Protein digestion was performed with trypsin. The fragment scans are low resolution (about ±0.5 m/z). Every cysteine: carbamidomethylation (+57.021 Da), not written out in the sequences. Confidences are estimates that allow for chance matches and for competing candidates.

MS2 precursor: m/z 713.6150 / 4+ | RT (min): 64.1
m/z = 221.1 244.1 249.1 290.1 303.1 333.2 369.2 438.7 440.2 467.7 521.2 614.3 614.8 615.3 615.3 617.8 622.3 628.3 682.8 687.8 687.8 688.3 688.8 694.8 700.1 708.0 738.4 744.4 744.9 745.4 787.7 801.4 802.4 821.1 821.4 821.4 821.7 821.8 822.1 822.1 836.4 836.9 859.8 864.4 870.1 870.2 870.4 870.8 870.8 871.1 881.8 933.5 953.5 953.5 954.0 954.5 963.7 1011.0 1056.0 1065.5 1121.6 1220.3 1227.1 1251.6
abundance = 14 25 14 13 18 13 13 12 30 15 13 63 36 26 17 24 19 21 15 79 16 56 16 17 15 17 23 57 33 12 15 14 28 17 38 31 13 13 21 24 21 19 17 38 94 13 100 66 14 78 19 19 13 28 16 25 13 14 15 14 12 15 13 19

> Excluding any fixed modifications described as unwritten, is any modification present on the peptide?
The answer is no.

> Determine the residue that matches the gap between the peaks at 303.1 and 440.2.
Subtraction gives 137.1, which matches the residue mass of histidine (H) (137.1).

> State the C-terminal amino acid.
R, arginine.

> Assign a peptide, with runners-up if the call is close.
  GWFTFGHLSFALIFFFGHIWHGAR - secure

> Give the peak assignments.
b(2) = 244.1, y(3) = 303.1, y(7)++ = 438.7, y(4) = 440.2, y(10)++ = 614.3, b(12)++ = 682.8, y(11)++ = 687.8, y(12)++ = 744.4, y(20)+++ = 787.7, y(13)++ = 801.4, y(21)+++ = 821.4, y(14)++ = 836.4, y(22)+++ = 870.4, y(8) = 933.5, y(16)++ = 953.5, b(11) = 1251.6